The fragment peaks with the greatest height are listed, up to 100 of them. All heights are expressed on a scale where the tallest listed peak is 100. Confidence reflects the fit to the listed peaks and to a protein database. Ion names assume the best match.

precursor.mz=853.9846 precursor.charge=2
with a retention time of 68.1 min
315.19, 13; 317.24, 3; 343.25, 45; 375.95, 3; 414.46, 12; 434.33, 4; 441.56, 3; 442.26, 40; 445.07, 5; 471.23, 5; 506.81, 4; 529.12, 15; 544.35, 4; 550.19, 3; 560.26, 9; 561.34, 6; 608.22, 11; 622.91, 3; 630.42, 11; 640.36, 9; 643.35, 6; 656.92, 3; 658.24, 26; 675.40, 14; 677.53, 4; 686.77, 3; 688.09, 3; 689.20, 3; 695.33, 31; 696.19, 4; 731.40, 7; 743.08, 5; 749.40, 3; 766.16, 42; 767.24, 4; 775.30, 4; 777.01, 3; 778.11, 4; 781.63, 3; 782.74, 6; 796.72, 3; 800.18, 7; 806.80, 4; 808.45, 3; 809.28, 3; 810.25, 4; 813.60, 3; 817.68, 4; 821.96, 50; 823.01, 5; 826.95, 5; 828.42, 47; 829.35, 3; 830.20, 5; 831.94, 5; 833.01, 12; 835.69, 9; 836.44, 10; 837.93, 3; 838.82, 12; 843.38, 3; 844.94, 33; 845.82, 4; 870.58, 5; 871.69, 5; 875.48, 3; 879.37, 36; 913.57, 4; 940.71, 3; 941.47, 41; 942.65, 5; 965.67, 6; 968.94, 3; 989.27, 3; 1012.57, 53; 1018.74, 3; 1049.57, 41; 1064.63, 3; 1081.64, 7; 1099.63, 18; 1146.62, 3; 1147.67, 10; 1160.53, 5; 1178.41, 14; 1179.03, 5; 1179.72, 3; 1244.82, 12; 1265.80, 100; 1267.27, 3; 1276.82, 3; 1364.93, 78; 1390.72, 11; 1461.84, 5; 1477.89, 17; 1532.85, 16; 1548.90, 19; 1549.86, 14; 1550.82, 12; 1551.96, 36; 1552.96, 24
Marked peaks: 317.24 (y3 +AAR), 445.07 (y4 +Q), 608.22 (y5 +Y), 695.33 (y6 +S), 766.16 (y7 +A), 879.37 (y8 +L), 1049.57 (y9 +K[Acetyl]), 1178.41 (y10 +E), 1265.80 (y11 +S), 1364.93 (y12 +V), 343.25 (b1 +[TMT6plex]-L), 442.26 (b2 +V), 529.12 (b3 +S), 658.24 (b4 +E), 828.42 (b5 +K[Acetyl]), 941.47 (b6 +L), 1012.57 (b7 +A), 1099.63 (b8 +S), 1390.72 (b10 +YQ), 1461.84 (b11 +A), 1532.85 (b12 +A), 749.40 (y7-NH3), 1160.53 (y10-H2O), 640.36 (b4-H2O), 1081.64 (b8-H2O), 1244.82 (b9-H2O), 315.19 (a1), 414.46 (a2), 630.42 (a4), 913.57 (a6), 844.94 (p-H2O++), 696.19 (y6 13C), 767.24 (y7 13C), 829.35 (b5 13C), 942.65 (b6 13C)
Peptide call: [TMT6plex]-LVSEK[Acetyl]LASYQAAR
Est. probability: 99%
Modifications: a TMT 6/10/11-plex tag on the N-terminus and acetylation on K5 | Calculated mass: 1705.9566 Da | Matched intensity: 64% | Bonds covered: 12 of 12 | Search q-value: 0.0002 | From protein: Myc proto-oncogene protein (MYC, P01106) | Taxon: Homo sapiens | Precursor neutral mass: 1705.955 Da | Order not shown by the fragments: none

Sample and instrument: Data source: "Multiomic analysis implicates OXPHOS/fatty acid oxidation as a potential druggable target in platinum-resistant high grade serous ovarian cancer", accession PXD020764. Origin (species): Homo sapiens. Sample details: material: cells; health: high grade serous ovarian cancer; extract: acetyl-lysine peptide enrichment (acetylome); multiplexed conditions: cell line pairs (platinum-sensitive and resistant), carboplatin 8 h, 24 h or vehicle, plus bridge channel. Protease: trypsin. Acquired on Orbitrap Fusion with CID. Fragments were measured at unit resolution, so match them within 0.5 m/z.